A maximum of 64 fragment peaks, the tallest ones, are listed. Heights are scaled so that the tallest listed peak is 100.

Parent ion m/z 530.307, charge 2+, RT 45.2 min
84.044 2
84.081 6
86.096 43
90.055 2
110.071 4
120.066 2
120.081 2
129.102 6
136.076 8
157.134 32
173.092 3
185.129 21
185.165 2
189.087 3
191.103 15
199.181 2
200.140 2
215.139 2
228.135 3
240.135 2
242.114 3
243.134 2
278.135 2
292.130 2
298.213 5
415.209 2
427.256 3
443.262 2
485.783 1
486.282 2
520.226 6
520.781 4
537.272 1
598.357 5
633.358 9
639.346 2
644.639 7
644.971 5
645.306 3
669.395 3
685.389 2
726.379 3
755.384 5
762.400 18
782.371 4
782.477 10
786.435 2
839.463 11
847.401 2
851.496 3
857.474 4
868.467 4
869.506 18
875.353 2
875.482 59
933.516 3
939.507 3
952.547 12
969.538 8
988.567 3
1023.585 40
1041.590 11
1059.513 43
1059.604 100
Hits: {"ALLEKNLSTA": "firm, 99%"}
PTMs: none
Molecular formula: C46H82N12O16
Theoretical neutral mass: 1058.5972 Da
Explained intensity: 65%
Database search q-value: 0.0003
Protein: Prefoldin subunit 3 (VBP1, P61758)
Location: 142-151
Measured neutral mass: 1058.599 Da
Labelled peaks: immonium E-H2O 84.044, immonium K-NH3 84.081, immonium L/I 86.096, y1 90.055, a2 157.134, y2-H2O 173.092, b2 185.129, int(ST) 189.087, y2 191.103, int(NL-CO) 200.140, int(LE-CO) 215.139, int(NL) 228.135, int(LE) 243.134, y3 278.135, b3 298.213, b4 427.256, int(KNLS) 443.262, b9++ 485.783, y6 633.358, b6 669.395, y7 762.400, b7 782.477, b8-H2O 851.496, y8-H2O 857.474, b8 869.506, y8 875.482, b9-H2O 952.547, y9 988.567, precursor 1059.604

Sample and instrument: Derived from Homo sapiens. Experimental condition: run type: fraction series; strain: SK-N-MC expressing HLA-A*02:01; material: cells; health: Ewing sarcoma; treatment: untreated; extract: HLA class I peptides (bb7.2 immunoprecipitation); fraction: 6. Note that the peptides were measured with no protease digestion. Acquisition was done on Orbitrap Fusion.